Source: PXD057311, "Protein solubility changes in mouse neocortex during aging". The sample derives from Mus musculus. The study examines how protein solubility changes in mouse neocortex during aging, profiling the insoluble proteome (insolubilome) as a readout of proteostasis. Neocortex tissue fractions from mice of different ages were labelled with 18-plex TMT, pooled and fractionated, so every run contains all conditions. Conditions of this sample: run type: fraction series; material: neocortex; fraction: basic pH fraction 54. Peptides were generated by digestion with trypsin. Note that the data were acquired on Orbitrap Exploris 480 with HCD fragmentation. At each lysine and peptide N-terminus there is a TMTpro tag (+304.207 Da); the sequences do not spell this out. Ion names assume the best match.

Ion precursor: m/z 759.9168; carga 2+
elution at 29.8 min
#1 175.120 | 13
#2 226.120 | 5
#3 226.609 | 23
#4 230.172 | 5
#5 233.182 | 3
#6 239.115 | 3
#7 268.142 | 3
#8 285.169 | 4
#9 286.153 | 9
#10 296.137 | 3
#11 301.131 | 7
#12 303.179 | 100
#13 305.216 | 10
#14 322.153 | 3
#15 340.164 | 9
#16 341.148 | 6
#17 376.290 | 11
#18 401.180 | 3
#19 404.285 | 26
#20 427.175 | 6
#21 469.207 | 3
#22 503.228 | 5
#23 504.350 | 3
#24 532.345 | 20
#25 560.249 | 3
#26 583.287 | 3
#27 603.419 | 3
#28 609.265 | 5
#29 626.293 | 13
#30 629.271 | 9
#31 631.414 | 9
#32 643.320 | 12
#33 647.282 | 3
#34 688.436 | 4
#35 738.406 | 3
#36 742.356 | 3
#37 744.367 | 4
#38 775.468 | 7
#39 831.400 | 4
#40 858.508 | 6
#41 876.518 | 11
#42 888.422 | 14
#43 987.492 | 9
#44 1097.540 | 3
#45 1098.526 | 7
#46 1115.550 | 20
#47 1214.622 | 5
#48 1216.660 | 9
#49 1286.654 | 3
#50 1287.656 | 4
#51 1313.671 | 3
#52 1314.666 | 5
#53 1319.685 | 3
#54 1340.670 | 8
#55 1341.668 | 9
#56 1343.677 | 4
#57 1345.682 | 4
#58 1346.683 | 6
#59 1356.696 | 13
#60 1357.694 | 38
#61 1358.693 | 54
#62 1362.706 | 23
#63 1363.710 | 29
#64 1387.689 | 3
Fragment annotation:
175.12	y1
303.18	y2
643.32	y5
744.37	y6
831.40	y7
888.42	y8
987.49	y9
1115.55	y10
404.29	b1
532.35	b2
631.41	b3
688.44	b4
775.47	b5
876.52	b6
1216.66	b9
285.17	y2-H2O
286.15	y2-NH3
401.18	y3-NH3
626.29	y5-NH3
1097.54	y10-H2O
1098.53	y10-NH3
858.51	b6-H2O
376.29	a1
504.35	a2
603.42	a3
226.12	int. PQ
341.15	int. PQD
469.21	int. PQDQ
305.22	cleaved tag
Leading candidate: VQVGSTPQDQR [0.99]
Chemical formula: C57[13C]7H108N18[15N]2O22 | Theoretical neutral mass: 1517.8123 Da | Explained intensity: 53% | Cleavages seen: 8 of 10 | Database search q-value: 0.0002 | From protein: Sphingomyelin phosphodiesterase 3 (Smpd3, Q9JJY3) | Observed mass: 1517.819 Da | Residues whose order the peaks leave open: P7-D9